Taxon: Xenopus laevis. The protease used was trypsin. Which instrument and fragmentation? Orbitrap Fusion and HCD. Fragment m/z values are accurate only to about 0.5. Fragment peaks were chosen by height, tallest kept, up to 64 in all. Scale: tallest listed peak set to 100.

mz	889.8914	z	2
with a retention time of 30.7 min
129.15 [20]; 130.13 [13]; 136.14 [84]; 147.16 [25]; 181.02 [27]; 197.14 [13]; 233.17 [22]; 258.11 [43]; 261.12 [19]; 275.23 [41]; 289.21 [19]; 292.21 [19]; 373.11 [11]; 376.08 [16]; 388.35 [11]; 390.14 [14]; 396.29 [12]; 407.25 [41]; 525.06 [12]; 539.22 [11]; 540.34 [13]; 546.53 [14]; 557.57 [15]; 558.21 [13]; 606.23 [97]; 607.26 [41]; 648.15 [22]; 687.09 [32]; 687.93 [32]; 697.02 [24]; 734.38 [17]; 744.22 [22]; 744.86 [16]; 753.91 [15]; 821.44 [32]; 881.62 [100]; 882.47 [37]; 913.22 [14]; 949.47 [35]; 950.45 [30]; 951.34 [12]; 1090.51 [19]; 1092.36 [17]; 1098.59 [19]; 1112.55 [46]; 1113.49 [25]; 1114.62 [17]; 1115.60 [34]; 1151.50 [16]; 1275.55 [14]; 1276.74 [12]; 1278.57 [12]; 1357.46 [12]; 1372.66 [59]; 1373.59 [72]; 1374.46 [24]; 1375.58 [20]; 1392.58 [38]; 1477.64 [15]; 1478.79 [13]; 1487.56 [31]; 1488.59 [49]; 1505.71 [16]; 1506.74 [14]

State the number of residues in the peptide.
Residue count: 15.

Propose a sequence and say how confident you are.
YQDPYYQSQPGYGGR
Match confidence: almost certain, 99%

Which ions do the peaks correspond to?
y(6) = 606.23; y(12) = 1372.66; y(10) = 1112.55; y(6) iso1 = 607.26; b(3) = 407.25; b(2)-NH3 = 275.23; y(9) = 949.47; y(12) 2+ = 687.09; y(8) = 821.44; y(13) = 1487.56; y(10) iso1 = 1113.49; b(2) = 292.21; y(3) = 289.21; y(7) = 734.38; b(3)-NH3 = 390.14; y(11) = 1275.55; y(11) iso1 = 1276.74

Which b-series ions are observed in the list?
b2 and b3.

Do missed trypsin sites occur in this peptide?
No missed cleavages.

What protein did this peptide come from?
LIM domain containing preferred translocation partner in lipoma L homeolog isoform X1 (lpp.L, A0A1L8GA84), residues 316 to 330.

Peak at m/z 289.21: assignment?
The m/z 289.21 peak is y(3), meaning the last 3 residues (GGR), charge 1+.